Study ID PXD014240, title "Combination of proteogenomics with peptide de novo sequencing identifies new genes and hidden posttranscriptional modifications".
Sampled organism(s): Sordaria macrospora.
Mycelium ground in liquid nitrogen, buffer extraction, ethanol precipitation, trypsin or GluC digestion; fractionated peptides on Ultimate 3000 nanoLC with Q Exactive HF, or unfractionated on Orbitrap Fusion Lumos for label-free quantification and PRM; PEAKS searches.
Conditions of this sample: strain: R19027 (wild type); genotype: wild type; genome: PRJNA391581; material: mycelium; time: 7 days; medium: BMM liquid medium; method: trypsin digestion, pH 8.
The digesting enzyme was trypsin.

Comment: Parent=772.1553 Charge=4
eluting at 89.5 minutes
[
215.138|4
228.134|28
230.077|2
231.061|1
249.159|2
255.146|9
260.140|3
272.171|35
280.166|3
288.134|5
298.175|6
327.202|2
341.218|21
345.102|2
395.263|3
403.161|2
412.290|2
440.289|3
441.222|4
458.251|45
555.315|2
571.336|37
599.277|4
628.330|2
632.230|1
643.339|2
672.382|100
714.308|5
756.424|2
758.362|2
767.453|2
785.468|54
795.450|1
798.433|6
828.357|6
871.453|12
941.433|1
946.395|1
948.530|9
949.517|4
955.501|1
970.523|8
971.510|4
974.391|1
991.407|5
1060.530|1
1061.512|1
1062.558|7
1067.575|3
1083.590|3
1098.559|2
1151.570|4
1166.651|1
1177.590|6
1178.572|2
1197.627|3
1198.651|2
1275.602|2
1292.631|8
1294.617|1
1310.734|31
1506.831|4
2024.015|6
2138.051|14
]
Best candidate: LNLVDKDGKDVLPVTWDDNYLTLWPR
Estimated probability: 0.99
PTMs: none
Chemical formula: C142H217N35O42
Calculated mass: 3084.5920 Da
Share of listed intensity explained: 86%
Bonds covered: 18 of 25
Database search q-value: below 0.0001
Source protein: Exo-1,4-beta-D-glucosaminidase (SMACR_05835, A0A8S8ZJT7)
Residues: 845-870
Neutral mass: 3084.592 Da
Fragment ions: 215.138 [internal-LT], 228.134 [b2], 230.077 [internal-DN], 231.061 [internal-DD], 255.146 [y2-NH3], 260.140 [internal-TW-CO], 272.171 [y2], 280.166 [internal-PVT-H2O], 288.134 [internal-TW], 298.175 [internal-PVT], 327.202 [internal-NLV], 341.218 [b3], 345.102 [internal-DDN], 403.161 [internal-TWD], 412.290 [a4], 440.289 [b4], 441.222 [y3-NH3], 458.251 [y3], 555.315 [b5], 571.336 [y4], 599.277 [internal-PVTWD], 672.382 [y5], 714.308 [internal-PVTWDD], 767.453 [y6-H2O], 785.468 [y6], 795.450 [b15-H2O^2], 798.433 [b7], 948.530 [y7], 1060.530 [b19-H2O^2], 1062.558 [y8], 1098.559 [b10], 1177.590 [y9], 1197.627 [b11], 1275.602 [y10-NH3], 1292.631 [y10], 1310.734 [b12], 1506.831 [b14], 2024.015 [b18], 2138.051 [b19]